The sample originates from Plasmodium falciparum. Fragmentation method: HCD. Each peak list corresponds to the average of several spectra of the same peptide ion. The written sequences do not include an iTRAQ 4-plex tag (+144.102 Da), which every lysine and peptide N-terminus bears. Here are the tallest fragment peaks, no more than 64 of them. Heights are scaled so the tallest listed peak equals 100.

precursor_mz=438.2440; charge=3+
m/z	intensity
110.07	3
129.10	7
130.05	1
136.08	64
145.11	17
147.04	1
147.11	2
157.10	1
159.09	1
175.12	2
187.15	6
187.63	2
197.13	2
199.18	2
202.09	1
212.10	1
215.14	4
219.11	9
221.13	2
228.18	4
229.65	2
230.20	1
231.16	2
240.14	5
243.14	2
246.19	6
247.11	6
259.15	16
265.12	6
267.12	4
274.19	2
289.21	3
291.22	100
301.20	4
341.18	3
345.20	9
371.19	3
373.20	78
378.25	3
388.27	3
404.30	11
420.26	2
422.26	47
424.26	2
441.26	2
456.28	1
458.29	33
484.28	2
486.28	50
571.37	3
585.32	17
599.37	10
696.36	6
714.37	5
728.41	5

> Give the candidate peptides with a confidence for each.
NNIIEYMK [firm]

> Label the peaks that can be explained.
{"291.22": "y1 +K", "422.26": "y2 +M", "585.32": "y3 +Y", "714.37": "y4 +E", "259.15": "b1 +N", "373.20": "b2 +N", "486.28": "b3 +I", "599.37": "b4 +I", "728.41": "b5 +E", "274.19": "y1-NH3", "696.36": "y4-H2O", "231.16": "a1", "345.20": "a2", "458.29": "a3", "571.37": "a4", "215.14": "internal IE-CO", "243.14": "internal IE", "136.08": "imm Y", "145.11": "tag ion"}